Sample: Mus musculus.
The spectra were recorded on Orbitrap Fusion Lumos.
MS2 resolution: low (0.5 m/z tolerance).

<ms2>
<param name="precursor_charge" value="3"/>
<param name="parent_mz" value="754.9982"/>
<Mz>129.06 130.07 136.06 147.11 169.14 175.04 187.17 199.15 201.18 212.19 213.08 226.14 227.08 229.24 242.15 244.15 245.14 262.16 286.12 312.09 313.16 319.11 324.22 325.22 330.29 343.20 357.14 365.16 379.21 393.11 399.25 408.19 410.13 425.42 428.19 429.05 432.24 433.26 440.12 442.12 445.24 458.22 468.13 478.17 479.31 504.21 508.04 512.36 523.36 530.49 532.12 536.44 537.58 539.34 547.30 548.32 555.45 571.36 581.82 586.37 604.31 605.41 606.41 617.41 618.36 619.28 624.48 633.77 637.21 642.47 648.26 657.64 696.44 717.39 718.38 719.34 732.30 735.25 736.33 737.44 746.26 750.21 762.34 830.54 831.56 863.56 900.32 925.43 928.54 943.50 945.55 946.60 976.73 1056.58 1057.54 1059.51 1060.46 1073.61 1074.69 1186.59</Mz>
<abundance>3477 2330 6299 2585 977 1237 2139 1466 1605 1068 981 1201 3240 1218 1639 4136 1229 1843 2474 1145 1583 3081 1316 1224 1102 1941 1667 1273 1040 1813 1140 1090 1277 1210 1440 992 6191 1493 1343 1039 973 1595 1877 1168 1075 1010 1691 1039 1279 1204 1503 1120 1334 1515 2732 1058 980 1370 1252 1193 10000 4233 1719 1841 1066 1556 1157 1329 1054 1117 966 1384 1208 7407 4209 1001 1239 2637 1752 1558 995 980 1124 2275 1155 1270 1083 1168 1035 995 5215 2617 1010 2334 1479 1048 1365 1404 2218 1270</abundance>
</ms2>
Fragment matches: 147.11: y1 +K; 262.16: y2 +D; 319.11: y3 +G; 432.24: y4 +L; 547.30: y5 +D; 604.31: y6 +G; 717.39: y7 +L; 945.55: y9 +DI; 1073.61: y10 +Q; 537.58: y10^2; 1186.59: y11 +L; 175.04: b2 +SS; 735.25: b6; 129.06: y1-H2O; 244.15: b3-H3PO4; 637.21: b6-H3PO4; 830.54: y8 or b14^2; 433.26: y4+i; 548.32: y5+i; 605.41: y6+i; 718.38: y7+i; 946.60: y9+i
Rank 1: SSS(ph)S(ph)PELQTLQDILGDLGDK
P(correct): 55%
Alternative assignments: S(ph)SSS(ph)PELQTLQDILGDLGDK (prob. 10%); SS(ph)SS(ph)PELQTLQDILGDLGDK (prob. 10%); SSSS(ph)PELQT(ph)LQDILGDLGDK (prob. 5%)
Species: Mus musculus